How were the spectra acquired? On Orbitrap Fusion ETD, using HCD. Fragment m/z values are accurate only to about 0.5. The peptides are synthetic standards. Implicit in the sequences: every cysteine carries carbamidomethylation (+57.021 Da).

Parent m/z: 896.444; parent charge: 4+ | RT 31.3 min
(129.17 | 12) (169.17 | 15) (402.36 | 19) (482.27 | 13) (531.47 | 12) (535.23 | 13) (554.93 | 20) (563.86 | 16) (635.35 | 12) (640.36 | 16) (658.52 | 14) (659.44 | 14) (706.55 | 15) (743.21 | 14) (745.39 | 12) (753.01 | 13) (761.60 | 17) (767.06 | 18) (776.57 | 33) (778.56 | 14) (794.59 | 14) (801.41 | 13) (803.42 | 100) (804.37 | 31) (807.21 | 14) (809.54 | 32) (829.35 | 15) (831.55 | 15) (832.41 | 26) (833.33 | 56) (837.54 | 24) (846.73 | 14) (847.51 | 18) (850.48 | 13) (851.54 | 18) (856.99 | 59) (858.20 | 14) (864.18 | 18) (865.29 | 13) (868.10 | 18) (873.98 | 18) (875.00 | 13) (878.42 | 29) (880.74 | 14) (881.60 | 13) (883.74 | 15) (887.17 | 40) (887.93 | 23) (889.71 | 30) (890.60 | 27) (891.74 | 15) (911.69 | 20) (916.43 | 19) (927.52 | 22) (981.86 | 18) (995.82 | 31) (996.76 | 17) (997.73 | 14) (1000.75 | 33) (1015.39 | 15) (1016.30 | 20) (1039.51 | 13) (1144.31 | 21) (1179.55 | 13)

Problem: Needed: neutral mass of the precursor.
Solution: 3581.747 Da; that is (m/z − 1.00728) times 4.

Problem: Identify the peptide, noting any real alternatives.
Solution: GADHTASASLQSVAGTEPGRHPQAVAAVLPAGGCGER, probability 99%

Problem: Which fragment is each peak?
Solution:
ion	m/z
b2	129.17
y8(2+)	402.36
b5	482.27
b6-18	535.23
b12(2+)	563.86
y6	635.35
b7	640.36
b23(3+)	753.01
b24(3+)	776.57
y8	803.42
y8+i	804.37
b25(3+)	809.54
b26(3+)	833.33
b27(3+)	856.99
y9	916.43
y20(2+)	1000.75
y10	1015.39
b21(2+)	1016.30
b11	1039.51
y23(2+)	1144.31
y24(2+)	1179.55